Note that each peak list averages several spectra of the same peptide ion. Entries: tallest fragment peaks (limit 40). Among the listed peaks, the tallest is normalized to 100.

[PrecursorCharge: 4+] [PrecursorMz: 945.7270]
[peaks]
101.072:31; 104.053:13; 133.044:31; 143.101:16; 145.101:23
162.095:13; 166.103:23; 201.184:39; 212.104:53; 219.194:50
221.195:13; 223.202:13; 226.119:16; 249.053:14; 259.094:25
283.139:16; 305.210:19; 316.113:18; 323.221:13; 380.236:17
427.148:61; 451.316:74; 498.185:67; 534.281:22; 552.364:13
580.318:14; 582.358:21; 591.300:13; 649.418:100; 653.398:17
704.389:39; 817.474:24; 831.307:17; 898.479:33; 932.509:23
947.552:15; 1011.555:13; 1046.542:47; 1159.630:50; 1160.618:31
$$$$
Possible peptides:
  (+304.21)-NDGLIDNLPQGC(+57.02)C(+57.02)VEVAC(+57.02)LVDAN(+0.98)GIQPTK(+304.21)	0.90
Formula: C145[13C]14H263N43[15N]2O54S3
Taxon: Escherichia coli
Residues whose order the peaks leave open: N1-D2, P9-Q26
What each peak is:
- 101.072: immonium Q
- 133.044: immonium C(cam)
- 283.139: internal-PQG
- 305.210: tag ion
- 380.236: y4-H2O++
- 451.316: y1
- 534.281: b2
- 552.364: y2
- 591.300: b3
- 649.418: y3
- 704.389: b4
- 817.474: b5
- 932.509: b6
- 1046.542: b7
- 1159.630: b8
- 1160.618: b8 isotope

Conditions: Sample from Escherichia coli. Method used for fragmentation: HCD.